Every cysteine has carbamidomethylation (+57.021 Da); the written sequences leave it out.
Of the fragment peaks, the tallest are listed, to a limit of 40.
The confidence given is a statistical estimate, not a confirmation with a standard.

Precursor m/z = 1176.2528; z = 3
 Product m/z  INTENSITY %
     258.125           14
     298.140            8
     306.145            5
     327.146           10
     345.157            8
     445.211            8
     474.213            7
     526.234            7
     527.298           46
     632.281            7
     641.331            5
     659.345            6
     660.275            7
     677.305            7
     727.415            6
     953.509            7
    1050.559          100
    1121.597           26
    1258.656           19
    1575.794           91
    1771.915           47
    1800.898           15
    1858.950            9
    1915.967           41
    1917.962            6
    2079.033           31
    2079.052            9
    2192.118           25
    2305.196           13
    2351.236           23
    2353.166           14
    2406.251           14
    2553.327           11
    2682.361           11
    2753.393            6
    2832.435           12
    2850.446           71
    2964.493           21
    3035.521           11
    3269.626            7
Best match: AWSFANPAEFTLIYGSPVPGYHAPPETVPPASR
How sure: very high, 99%
PTMs: none | Elemental formula: C166H236N40O46 | Mass error: +0.2 ppm | Cleavages seen: 22 of 32 | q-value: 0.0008 | Order taken from the database: A1-W2, P17-V18, P19-Y21, P25-E26, T27-V28, P29-R33
Peak assignments:
- 527.298: y5
- 727.415: y7 +TV
- 953.509: y9 +PE
- 1050.559: y10 +P
- 1121.597: y11 +A
- 1258.656: y12 +H
- 1575.794: y15 +PGY
- 1771.915: y17 +PV
- 1858.950: y18 +S
- 1915.967: y19 +G
- 2079.033: y20 +Y
- 2192.118: y21 +I
- 2305.196: y22 +L
- 2406.251: y23 +T
- 2553.327: y24 +F
- 2682.361: y25 +E
- 2753.393: y26 +A
- 2850.446: y27 +P
- 2964.493: y28 +N
- 3035.521: y29 +A
- 3269.626: y31 +SF
- 258.125: b2 +AW
- 345.157: b3 +S
- 677.305: b6 +FAN
- 2832.435: y27-H2O
- 327.146: b3-H2O
- 474.213: b4-H2O
- 660.275: b6-NH3
- 298.140: int. PAE
- 306.145: int. SFA
- 445.211: int. PAEF
- 659.345: int. PAEFTL

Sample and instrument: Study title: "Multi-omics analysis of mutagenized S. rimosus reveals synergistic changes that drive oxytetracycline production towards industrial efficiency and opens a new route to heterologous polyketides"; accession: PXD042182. Taxon: Streptomyces rimosus subsp. rimosus. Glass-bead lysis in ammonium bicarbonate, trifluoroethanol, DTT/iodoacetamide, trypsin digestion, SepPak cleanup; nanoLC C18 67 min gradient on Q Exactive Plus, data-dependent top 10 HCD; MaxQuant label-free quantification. Protease used: trypsin. Note that fragments of known charge are reported as if singly charged.